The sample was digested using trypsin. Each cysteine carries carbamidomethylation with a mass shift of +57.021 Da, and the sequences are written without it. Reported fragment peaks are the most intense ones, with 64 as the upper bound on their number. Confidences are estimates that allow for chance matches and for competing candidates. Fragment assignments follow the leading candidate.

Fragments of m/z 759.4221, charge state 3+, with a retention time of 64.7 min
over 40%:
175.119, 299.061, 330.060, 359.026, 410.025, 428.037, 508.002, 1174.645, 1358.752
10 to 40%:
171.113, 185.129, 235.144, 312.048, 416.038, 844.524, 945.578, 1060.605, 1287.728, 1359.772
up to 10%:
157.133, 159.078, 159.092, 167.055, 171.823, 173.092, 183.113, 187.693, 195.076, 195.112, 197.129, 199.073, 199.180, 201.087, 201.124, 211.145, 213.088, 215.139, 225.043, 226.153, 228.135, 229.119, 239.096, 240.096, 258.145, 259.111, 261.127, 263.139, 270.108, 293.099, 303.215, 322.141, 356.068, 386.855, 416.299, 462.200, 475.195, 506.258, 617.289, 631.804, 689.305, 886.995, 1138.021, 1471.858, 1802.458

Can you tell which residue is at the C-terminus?
R = arginine.

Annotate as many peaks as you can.
y10 at 1174.65; y1 at 175.12; y12 at 1358.75; b2 at 171.11; y11 at 1287.73; y8 at 945.58; y9 at 1060.61; y7 at 844.52; y3 at 416.30; y2 at 303.22; y13 at 1471.86; int TGY at 322.14

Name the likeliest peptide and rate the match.
VAETGYIAIALNDTTEVVIKR (firm)

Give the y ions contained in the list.
y1, y2, y3, y7, y8, y9, y10, y11, y12 and y13.

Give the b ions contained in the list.
b2.

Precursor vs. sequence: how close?
The theoretical value, m/z 759.4214, yields a relative error of +0.9 ppm.

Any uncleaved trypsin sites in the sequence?
The sequence shows 1: after K20.